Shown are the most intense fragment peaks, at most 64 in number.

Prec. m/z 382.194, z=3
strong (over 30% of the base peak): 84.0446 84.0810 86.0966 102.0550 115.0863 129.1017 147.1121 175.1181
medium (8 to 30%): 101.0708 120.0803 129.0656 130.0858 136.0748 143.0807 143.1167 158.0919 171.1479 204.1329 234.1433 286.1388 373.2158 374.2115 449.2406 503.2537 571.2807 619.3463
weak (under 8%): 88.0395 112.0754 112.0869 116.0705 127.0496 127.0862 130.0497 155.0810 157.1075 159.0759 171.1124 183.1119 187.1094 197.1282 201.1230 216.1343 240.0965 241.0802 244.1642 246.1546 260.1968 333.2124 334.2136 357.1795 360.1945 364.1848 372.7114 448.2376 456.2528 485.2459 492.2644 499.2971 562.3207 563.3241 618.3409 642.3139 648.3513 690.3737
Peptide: RLADDAEQAR
P(correct): 0.99
Mods: none
Calculated mass: 1143.5632 Da
Explained intensity: 39%
Bond coverage: 6 of 9
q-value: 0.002
Protein match: Endonuclease MutS2 (mutS, A0A0K2GA17)
Protein positions: 554-563
Organism: Nitrospira moscoviensis
Stretches of unproven order: R1-D4
Fragment ions: imm(E-H2O) 84.0446, imm(L/I) 86.0966, imm(D) 88.0395, imm(Q) 101.0708, imm(E) 102.0550, imm(R-NH3) 112.0869, b2-NH3++ 127.0862, y1-H2O 157.1075, y1-NH3 158.0919, y1 175.1181, y2 246.1546, y3 374.2115, b4 456.2528, y4-H2O 485.2459, y4 503.2537, b5 571.2807, b6 642.3139

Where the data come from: Material from Nitrospira moscoviensis was analysed. The sample: run type: fraction series; strain: M-1; genome: NZ_CP011801.1; material: cells; medium: NOB mineral salts medium with nitrite; setting: membrane bioreactor, steady state; extract: soluble protein fraction, high pH reversed-phase fractionated; fraction: high pH fraction 1. Digestion was done with trypsin. Acquisition was done on Q Exactive.